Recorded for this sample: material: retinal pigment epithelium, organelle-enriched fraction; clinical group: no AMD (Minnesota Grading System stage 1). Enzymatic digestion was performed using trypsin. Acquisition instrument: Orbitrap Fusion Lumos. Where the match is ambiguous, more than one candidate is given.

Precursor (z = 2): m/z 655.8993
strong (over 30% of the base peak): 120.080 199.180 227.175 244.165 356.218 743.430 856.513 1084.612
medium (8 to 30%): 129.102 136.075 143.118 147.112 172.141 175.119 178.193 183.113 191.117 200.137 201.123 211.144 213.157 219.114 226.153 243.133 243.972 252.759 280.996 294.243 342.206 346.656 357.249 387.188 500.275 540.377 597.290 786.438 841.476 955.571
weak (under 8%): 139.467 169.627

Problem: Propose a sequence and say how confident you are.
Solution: LLEVLSGEILPK, 99%

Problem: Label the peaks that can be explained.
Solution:
147.112 y1
244.165 y2
357.249 y3
743.430 y7
856.513 y8
227.175 b2
356.218 b3
129.102 y1-18
226.153 y2-18
199.180 a2
183.113 int. LS-18
201.123 int. LS
211.144 int. LP
243.133 int. LE
387.188 int. LSGE

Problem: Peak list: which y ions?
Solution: y1, y2, y3, y7 and y8.